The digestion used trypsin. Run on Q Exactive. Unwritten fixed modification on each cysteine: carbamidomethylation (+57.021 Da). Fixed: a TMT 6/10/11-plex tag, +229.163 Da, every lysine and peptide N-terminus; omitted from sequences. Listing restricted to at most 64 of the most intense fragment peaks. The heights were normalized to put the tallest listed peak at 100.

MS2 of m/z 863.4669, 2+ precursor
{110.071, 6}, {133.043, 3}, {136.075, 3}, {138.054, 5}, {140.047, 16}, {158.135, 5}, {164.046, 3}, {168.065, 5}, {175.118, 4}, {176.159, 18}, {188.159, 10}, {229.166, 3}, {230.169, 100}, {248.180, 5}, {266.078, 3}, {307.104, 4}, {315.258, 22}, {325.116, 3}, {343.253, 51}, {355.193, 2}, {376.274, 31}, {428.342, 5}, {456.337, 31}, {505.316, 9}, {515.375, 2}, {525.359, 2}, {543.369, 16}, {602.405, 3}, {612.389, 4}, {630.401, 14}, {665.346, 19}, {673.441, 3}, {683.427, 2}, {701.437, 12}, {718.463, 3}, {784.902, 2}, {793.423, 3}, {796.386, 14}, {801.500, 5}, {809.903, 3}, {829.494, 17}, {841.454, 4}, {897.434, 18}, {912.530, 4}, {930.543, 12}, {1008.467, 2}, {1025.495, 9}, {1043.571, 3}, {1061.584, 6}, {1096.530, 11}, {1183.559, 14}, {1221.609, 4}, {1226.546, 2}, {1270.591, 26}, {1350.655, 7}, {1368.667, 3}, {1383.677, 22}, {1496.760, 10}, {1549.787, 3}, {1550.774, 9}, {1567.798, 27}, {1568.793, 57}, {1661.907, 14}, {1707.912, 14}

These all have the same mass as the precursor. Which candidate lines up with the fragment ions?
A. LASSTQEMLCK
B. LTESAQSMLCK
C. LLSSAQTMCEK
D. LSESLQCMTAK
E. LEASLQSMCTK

Candidate C: LLSSAQTMCEK.

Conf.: high
Fragment matches: 133.043 = immonium C(cam), 230.169 = cleaved tag, 315.258 = a1, 343.253 = b1, 376.274 = y1, 428.342 = a2, 456.337 = b2, 505.316 = y2, 515.375 = a3, 525.359 = b3-H2O, 543.369 = b3, 602.405 = a4, 612.389 = b4-H2O, 630.401 = b4, 665.346 = y3, 673.441 = a5, 683.427 = b5-H2O, 701.437 = b5, 796.386 = y4, 801.500 = a6, 829.494 = b6, 897.434 = y5, 912.530 = b7-H2O, 930.543 = b7, 1008.467 = y6-NH3, 1025.495 = y6, 1043.571 = b8-H2O, 1061.584 = b8, 1096.530 = y7, 1183.559 = y8, 1221.609 = b9, 1270.591 = y9, 1350.655 = b10, 1383.677 = y10